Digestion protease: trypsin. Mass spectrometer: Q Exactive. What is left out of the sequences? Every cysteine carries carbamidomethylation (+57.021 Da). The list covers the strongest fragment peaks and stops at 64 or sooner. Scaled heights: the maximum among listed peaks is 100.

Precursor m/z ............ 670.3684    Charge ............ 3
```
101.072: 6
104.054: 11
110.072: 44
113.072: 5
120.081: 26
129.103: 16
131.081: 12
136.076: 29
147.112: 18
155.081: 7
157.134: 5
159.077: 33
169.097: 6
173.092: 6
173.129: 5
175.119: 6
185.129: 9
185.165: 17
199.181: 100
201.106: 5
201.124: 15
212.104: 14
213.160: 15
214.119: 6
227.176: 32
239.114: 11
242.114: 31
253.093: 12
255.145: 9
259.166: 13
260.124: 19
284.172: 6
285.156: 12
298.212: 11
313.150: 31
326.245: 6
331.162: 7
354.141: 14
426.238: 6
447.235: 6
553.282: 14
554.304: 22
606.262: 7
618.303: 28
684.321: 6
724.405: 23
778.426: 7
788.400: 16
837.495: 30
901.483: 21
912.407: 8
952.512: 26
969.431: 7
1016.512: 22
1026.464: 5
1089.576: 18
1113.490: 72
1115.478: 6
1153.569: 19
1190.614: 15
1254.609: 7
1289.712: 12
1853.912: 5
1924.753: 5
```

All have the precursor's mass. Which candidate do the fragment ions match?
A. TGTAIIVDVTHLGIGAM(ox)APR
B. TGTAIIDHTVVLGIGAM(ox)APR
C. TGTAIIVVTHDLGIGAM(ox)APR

Option: C; peptide: TGTAIIVVTHDLGIGAM(ox)APR.

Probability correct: 99%
Labelled peaks: imm. M = 104.054 | imm. H = 110.072 | a2 = 131.081 | b2 = 159.077 | y1 = 175.119 | b3-18 = 242.114 | y2-17 = 255.145 | b3 = 260.124 | int AII = 298.212 | b4-18 = 313.150 | int IIV = 326.245 | b4 = 331.162 | int THD = 354.141 | b5-18 = 426.238 | y6-64 = 554.304 | y6 = 618.303 | y8-64 = 724.405 | y8 = 788.400 | y9-64 = 837.495 | y9 = 901.483 | y10-64 = 952.512 | y10 = 1016.512 | y11-64 = 1089.576 | y11 = 1153.569 | y12 = 1254.609
Another precursor seems to contribute: IISGGPMMGFAMK (2+), giving y1 = 147.112 | b2 = 227.176 | y5 = 553.282 | y6 = 684.321 | y8 = 912.407 | y9 = 969.431 | y11 = 1113.490